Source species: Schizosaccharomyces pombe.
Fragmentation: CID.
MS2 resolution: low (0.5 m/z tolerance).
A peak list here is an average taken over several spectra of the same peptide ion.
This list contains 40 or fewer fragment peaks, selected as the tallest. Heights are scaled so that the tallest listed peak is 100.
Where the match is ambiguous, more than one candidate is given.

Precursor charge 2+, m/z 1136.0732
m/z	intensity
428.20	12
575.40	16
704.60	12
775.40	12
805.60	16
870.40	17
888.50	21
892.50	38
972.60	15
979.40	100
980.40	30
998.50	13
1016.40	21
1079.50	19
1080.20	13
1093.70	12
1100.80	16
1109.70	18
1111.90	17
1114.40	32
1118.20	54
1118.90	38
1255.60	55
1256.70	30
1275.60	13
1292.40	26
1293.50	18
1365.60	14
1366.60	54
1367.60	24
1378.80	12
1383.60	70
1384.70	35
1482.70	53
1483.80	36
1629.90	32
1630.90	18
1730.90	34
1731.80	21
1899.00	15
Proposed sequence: LPDSQTFVQLYSSTESDLLK [confident]
Modified residues: none; Elemental formula: C101H159N23O36; Calculated mass: 2270.1318 Da; Protein match: Uncharacterized protein C14G10.02 (SPCC14G10.02, O74415); Residues: 415-434; Protein's organism: Schizosaccharomyces pombe
Fragment annotation:
  575.40 y5
  704.60 y6
  805.60 y7
  892.50 y8
  979.40 y9
  1255.60 y11
  1383.60 y12
  1482.70 y13
  1629.90 y14
  1730.90 y15
  1079.50 y19(2+)
  888.50 b8
  1016.40 b9
  1292.40 b11
  1899.00 b17
  1365.60 y12-H2O
  1366.60 y12-NH3
  870.40 b8-H2O
  998.50 b9-H2O
  1275.60 b11-NH3
  980.40 y9 13C
  1256.70 y11 13C
  1293.50 b11 13C
  1367.60 y12-NH3 13C
  1384.70 y12 13C
  1483.80 y13 13C
  1630.90 y14 13C
  1731.80 y15 13C